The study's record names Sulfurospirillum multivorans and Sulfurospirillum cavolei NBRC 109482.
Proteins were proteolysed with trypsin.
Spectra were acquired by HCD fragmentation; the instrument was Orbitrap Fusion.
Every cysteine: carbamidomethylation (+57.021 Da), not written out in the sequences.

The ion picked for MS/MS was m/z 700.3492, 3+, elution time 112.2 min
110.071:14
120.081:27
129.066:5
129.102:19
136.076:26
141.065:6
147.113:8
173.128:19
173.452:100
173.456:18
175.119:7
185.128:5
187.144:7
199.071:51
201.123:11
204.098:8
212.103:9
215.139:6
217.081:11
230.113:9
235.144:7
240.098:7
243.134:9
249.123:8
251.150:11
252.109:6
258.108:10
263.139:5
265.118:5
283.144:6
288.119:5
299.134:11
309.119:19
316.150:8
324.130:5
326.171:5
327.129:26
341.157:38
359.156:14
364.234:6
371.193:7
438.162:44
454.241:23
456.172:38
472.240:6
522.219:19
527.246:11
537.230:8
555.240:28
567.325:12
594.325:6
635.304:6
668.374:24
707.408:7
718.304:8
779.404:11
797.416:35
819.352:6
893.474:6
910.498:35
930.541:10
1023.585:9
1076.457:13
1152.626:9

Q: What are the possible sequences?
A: (pyro)-QGASEVYTQEIIETILHNA
Probability correct: 99%

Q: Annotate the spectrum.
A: 110.07 = imm(H), 129.07 = internal GA, 136.08 = imm(Y), 141.07 = a2, 187.14 = internal TI-CO, 199.07 = internal SE-H2O, 204.10 = y2, 212.10 = a3, 215.14 = internal TI, 217.08 = internal SE, 230.11 = internal TQ, 235.14 = internal VY-CO, 240.10 = b3, 243.13 = internal EI, 251.15 = internal LH, 252.11 = internal HN, 258.11 = internal QE, 263.14 = internal VY, 265.12 = internal YT, 288.12 = internal ASE, 299.13 = a4, 309.12 = b4-H2O, 316.15 = internal SEV, 324.13 = y3-NH3, 327.13 = b4, 341.16 = y3, 359.16 = internal TQE, 364.23 = internal ILH, 371.19 = internal QEI, 438.16 = b5-H2O, 454.24 = y4, 456.17 = b5, 472.24 = internal TQEI, 522.22 = internal YTQE, 527.25 = a6, 537.23 = b6-H2O, 555.24 = b6, 567.33 = y5, 668.37 = y6, 718.30 = b7, 779.40 = y7-H2O, 797.42 = y7, 819.35 = b8, 893.47 = y8-NH3, 910.50 = y8, 1023.59 = y9, 1076.46 = b10, 1152.63 = y10

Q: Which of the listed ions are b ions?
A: b3, b4, b5, b6, b7, b8 and b10.

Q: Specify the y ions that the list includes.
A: y2, y3, y4, y5, y6, y7, y8, y9 and y10.

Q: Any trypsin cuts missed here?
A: No missed cleavages.